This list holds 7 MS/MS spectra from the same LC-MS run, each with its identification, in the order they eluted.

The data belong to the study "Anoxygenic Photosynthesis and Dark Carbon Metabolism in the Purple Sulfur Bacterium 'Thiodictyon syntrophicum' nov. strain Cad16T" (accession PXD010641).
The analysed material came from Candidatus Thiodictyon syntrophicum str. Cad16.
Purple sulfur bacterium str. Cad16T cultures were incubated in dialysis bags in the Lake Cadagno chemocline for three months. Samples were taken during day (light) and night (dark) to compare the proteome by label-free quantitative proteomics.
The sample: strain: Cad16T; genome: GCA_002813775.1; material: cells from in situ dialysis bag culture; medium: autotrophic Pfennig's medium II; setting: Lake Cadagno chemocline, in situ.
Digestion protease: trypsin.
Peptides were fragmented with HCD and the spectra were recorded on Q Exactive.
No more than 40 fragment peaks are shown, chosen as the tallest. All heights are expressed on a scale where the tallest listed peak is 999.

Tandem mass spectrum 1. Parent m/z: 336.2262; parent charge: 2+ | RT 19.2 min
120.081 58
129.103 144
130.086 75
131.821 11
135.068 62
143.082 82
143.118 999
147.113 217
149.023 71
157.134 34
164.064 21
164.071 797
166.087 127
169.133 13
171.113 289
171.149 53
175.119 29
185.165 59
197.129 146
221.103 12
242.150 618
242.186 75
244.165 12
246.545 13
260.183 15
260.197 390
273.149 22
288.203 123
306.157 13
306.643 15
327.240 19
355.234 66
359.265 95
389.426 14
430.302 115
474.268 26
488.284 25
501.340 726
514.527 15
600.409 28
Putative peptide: AVAAVIK (almost certain, 99%)
Molecular formula: C31H58N8O8 | Precursor mass error: +0.1 ppm | Cleavages seen: 6 of 6 | Organism: Candidatus Thiodictyon | Precursor neutral mass: 670.438 Da
Annotated peaks: a2 = 143.118, y5 = 501.340, b3 = 242.150, y2 = 260.197, b2 = 171.113, y1 = 147.113, y1-H2O = 129.103, y4 = 430.302, y3 = 359.265, int. AA = 143.082, y1-NH3 = 130.086, y2-H2O = 242.186, int. AAVI = 355.234, y6 = 600.409

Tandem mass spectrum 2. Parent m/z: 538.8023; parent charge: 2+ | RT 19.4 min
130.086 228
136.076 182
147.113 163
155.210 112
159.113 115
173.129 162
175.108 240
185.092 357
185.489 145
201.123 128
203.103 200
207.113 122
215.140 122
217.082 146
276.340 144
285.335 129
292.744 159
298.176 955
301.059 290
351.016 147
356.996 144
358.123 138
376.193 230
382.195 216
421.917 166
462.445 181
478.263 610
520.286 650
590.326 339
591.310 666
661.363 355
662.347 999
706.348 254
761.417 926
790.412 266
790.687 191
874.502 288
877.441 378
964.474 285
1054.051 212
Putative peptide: TTLVAGTAGSAK (highly likely, 90%)
Molecular formula: C45H81N13O17 | Precursor mass error: +2.5 ppm | Cleavages seen: 5 of 11 | Organism: Candidatus Thiodictyon | Precursor neutral mass: 1075.590 Da
Annotated peaks: y8 = 662.347, b3-H2O = 298.176, y9 = 761.417, y7 = 591.310, b2-H2O = 185.092, y10 = 874.502, a2 = 175.108, y1-NH3 = 130.086, b2 = 203.103, y1 = 147.113, y2-NH3 = 201.123, int. TL = 215.140

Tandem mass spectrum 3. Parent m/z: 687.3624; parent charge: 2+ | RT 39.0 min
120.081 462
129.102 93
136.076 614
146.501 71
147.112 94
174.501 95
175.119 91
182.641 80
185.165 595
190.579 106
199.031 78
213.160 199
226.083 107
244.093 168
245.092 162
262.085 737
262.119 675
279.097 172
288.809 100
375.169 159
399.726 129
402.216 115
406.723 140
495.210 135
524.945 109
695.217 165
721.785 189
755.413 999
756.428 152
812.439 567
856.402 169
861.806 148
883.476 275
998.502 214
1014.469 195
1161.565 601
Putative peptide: VIYDAGPGNAAVAR (highly likely, 90%)
Molecular formula: C60H96N18O19 | Precursor mass error: +0.2 ppm | Cleavages seen: 6 of 13 | Organism: Candidatus Thiodictyon | Precursor neutral mass: 1372.710 Da
Annotated peaks: y8 = 755.413, Imm-Y = 136.076, y12 = 1161.565, a2 = 185.165, y9 = 812.439, y10 = 883.476, y11 = 998.502, b2 = 213.160, int. YD = 279.097, int. DAG = 244.093, y9++ = 406.723, y1 = 175.119

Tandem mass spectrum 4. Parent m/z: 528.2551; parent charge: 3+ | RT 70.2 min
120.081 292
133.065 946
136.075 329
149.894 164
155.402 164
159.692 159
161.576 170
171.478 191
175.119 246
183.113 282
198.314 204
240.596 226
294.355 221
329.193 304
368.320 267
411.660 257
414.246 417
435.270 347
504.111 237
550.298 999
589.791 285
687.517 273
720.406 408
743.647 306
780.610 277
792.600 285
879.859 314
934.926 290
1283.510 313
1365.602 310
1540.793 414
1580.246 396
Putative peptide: YGGNENLDAVDFIR (highly likely, 90%)
Molecular formula: C69H103N19O24 | Precursor mass error: +0.7 ppm | Cleavages seen: 4 of 13 | Organism: Candidatus Thiodictyon | Precursor neutral mass: 1581.743 Da
Annotated peaks: y4 = 550.298, y6 = 720.406, y3 = 435.270, Imm-Y = 136.075, Imm-F = 120.081, y1 = 175.119

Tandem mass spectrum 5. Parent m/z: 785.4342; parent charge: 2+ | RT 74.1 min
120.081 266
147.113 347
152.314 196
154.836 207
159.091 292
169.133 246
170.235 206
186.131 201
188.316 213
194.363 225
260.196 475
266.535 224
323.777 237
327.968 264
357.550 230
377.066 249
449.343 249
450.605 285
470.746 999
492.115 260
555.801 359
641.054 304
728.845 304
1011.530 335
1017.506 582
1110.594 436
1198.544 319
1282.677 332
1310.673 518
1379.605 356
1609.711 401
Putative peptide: RGIDQAVEAAVAELK (highly likely, 90%)
Molecular formula: C67H116N20O23 | Precursor mass error: +1.0 ppm | Cleavages seen: 5 of 14 | Organism: Candidatus Thiodictyon | Precursor neutral mass: 1568.854 Da
Annotated peaks: b9++ = 470.746, b13 = 1310.673, y2 = 260.196, b11 = 1110.594, b11++ = 555.801, y1 = 147.113, b10 = 1011.530, a13 = 1282.677

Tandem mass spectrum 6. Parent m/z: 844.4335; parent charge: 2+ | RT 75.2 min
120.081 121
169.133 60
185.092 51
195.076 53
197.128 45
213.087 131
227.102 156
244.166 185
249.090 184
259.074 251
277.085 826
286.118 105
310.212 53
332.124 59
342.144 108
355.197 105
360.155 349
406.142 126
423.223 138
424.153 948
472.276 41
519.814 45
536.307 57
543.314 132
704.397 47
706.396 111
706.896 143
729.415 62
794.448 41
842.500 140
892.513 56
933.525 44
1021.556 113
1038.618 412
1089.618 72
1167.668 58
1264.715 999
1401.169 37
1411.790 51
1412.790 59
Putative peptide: M[+15.9949]EFPEPVISVAVEPK (almost certain, 99%)
Molecular formula: C77H122N16O24S | Precursor mass error: -0.8 ppm | Cleavages seen: 9 of 14 | Organism: Candidatus Thiodictyon | Precursor neutral mass: 1686.852 Da
Annotated peaks: y12 = 1264.715, b3 = 424.153, b2 = 277.085, y10 = 1038.618, b3-CH4SO = 360.155, b2-H2O = 259.074, y2 = 244.166, a2 = 249.090, int. PE = 227.102, y13++ isotope = 706.896, y8 = 842.500, int. PEPV = 423.223, y5 = 543.314, b2-CH4SO = 213.087, b3-H2O = 406.142, Imm-F = 120.081, y13++ = 706.396, y3-H2O = 355.197, y7 = 729.415, int. PV-CO = 169.133, y13 isotope = 1412.790, y11 = 1167.668, int. PEPVI = 536.307, int. PVI = 310.212, y13 = 1411.790, int. PV = 197.128, y10++ = 519.814, y4 = 472.276

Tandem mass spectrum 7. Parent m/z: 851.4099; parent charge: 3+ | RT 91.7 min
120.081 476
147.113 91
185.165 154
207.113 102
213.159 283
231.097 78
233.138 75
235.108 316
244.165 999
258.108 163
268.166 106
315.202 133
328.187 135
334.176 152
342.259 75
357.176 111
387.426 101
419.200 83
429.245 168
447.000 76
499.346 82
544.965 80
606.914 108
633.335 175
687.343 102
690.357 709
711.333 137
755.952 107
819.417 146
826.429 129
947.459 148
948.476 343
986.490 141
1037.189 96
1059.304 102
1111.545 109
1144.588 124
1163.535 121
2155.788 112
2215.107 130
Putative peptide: VLDAALNELTDSFDTEQGGFGGAPK (highly likely, 90%)
Molecular formula: C111H170N28O41 | Precursor mass error: +0.0 ppm | Cleavages seen: 11 of 24 | Organism: Candidatus Thiodictyon | Precursor neutral mass: 2551.208 Da
Annotated peaks: y2 = 244.165, y8 = 690.357, Imm-F = 120.081, int. SF = 235.108, b2 = 213.159, y7 = 633.335, y5 = 429.245, int. EQ = 258.108, a2 = 185.165, y10 = 947.459, b3 = 328.187, y3 = 315.202, b8 = 826.429, y12 = 1163.535, int. LNE = 357.176, int. SF-CO = 207.113, y1 = 147.113, int. TE = 231.097